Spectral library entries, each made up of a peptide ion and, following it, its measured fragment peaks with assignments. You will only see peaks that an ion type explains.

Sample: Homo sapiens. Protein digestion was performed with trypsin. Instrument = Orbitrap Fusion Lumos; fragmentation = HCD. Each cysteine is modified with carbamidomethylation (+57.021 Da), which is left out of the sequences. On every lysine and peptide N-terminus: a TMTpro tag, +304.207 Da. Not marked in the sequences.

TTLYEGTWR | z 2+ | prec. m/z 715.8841
peak_mz:159.092; h:35; ann:imm W
peak_mz:175.119; h:55; ann:y1
peak_mz:344.172; h:28; ann:y2-NH3
peak_mz:406.262; h:24; ann:b1
peak_mz:519.267; h:100; ann:y4
peak_mz:620.394; h:42; ann:b3
peak_mz:706.879; h:30; ann:prec-H2O(2+)
peak_mz:783.457; h:34; ann:b4
peak_mz:912.500; h:38; ann:b5
peak_mz:969.521; h:23; ann:b6
peak_mz:1025.504; h:31; ann:y8
peak_mz:1070.569; h:32; ann:b7
ID confidence: near certain

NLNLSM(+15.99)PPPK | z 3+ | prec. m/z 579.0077
peak_mz:274.690; h:30; ann:y2(2+)
peak_mz:305.214; h:10; ann:tag ion
peak_mz:323.216; h:81; ann:y3(2+)
peak_mz:371.743; h:49; ann:y4(2+)
peak_mz:419.257; h:41; ann:b1
peak_mz:451.321; h:39; ann:y1
peak_mz:532.342; h:29; ann:b2
peak_mz:548.373; h:100; ann:y2
peak_mz:645.426; h:67; ann:y3
peak_mz:646.385; h:77; ann:b3
peak_mz:731.475; h:7; ann:a4
peak_mz:742.479; h:65; ann:y4
peak_mz:759.469; h:26; ann:b4
peak_mz:828.491; h:33; ann:b5-H2O
peak_mz:846.501; h:28; ann:b5
peak_mz:929.538; h:9; ann:b6-CH4SO
peak_mz:975.524; h:6; ann:b6-H2O
peak_mz:993.537; h:12; ann:b6
ID confidence: near certain

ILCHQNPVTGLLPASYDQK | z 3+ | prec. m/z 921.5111
peak_mz:451.320; h:17; ann:y1
peak_mz:478.769; h:26; ann:b5(2+)
peak_mz:531.382; h:13; ann:b2
peak_mz:535.790; h:68; ann:b6(2+)
peak_mz:579.379; h:35; ann:y2
peak_mz:584.317; h:30; ann:b7(2+)
peak_mz:694.405; h:17; ann:y3
peak_mz:703.879; h:24; ann:b10-H2O(2+)
peak_mz:704.380; h:36; ann:b10-H2O(2+) iso1
peak_mz:712.885; h:21; ann:b10(2+)
peak_mz:713.387; h:28; ann:b10(2+) iso1
peak_mz:769.429; h:22; ann:b11(2+)
peak_mz:944.503; h:19; ann:y5
peak_mz:956.524; h:12; ann:b5
peak_mz:1070.575; h:40; ann:b6
peak_mz:1112.590; h:100; ann:y7
peak_mz:1225.671; h:16; ann:y8
ID confidence: near certain